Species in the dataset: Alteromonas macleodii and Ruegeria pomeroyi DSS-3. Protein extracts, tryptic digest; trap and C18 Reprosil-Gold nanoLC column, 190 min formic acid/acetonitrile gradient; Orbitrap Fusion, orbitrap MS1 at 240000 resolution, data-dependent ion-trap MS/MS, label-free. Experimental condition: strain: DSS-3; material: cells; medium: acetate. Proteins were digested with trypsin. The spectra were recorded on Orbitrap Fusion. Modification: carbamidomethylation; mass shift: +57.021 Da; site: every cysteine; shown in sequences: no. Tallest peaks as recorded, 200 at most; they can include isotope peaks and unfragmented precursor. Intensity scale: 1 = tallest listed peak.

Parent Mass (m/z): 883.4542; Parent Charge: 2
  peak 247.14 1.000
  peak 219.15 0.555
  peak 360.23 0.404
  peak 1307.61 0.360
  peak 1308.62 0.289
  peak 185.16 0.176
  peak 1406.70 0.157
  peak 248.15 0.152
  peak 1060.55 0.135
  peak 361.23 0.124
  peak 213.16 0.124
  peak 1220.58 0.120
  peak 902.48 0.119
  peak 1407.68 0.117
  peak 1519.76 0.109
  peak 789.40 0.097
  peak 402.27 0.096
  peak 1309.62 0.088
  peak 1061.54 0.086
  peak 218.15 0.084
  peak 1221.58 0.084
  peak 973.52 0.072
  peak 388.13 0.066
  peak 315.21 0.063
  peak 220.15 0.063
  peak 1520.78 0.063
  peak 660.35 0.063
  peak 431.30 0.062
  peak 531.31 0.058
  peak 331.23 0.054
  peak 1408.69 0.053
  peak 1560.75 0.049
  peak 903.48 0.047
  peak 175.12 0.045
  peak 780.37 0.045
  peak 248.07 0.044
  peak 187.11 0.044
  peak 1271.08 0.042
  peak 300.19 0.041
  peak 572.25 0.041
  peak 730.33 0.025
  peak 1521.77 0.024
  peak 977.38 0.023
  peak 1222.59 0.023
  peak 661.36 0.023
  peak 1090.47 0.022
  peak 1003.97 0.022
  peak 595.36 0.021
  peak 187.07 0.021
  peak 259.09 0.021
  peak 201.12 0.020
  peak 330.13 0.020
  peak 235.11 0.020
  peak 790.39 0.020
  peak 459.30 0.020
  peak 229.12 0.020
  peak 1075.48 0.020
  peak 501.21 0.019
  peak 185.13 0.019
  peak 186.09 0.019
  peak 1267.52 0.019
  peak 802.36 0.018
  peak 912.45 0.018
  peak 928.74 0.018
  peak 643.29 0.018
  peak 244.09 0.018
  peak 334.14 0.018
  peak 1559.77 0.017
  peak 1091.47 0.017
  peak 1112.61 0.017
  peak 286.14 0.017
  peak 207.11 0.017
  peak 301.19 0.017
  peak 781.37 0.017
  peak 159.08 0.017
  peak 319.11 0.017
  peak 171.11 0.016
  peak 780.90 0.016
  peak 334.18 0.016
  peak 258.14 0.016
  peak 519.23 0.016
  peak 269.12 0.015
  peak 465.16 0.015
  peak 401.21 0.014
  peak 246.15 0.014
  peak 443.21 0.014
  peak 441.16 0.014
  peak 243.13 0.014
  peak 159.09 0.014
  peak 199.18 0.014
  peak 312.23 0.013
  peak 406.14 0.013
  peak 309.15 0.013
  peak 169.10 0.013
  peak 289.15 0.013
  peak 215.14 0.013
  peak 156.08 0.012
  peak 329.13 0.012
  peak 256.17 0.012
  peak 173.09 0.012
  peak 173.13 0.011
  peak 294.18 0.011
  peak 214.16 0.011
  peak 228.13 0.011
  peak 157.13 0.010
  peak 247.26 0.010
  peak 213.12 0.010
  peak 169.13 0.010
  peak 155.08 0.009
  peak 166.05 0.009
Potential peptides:
- FVLVSCSALEEEALAK (99%)
Precursor error: -1.7 ppm
Intensity explained: 75%
Bond coverage: 13 of 15
Source protein: C4-dicarboxylate transport transcriptional regulatory protein DctD (dctD-1, Q5LS76)
Neutral mass: 1764.894 Da
Order not fixed by the main ion series: F1-V2, A15-K16
Labelled peaks:
mz,ion
218.15,y2
331.23,y3
402.27,y4
531.31,y5
660.35,y6
789.40,y7
902.48,y8
973.52,y9
1060.55,y10
1220.58,y11
1307.61,y12
1519.76,y14
247.14,b2
360.23,b3
459.30,b4
201.12,y2-17
219.15,a2
431.30,a4
157.13,internal-AL-28
159.08,internal-SA
169.10,internal-VS-18
185.13,internal-AL
185.16,internal-VL-28
187.11,internal-VS
213.16,internal-VL
215.14,internal-LE-28
243.13,internal-LE
248.07,internal-SC
256.17,internal-ALA
259.09,internal-EE
300.19,internal-LVS
312.23,internal-VLV
319.11,internal-CSA
330.13,internal-EEA
406.14,internal-SCSA
443.21,internal-ALEE
214.16,internal-VL isotope
220.15,a2 isotope
248.15,b2 isotope
361.23,b3 isotope
661.36,y6 isotope
903.48,y8 isotope
1221.58,y11 isotope
1222.59,y11 2nd isotope
1308.62,y12 isotope
1309.62,y12 2nd isotope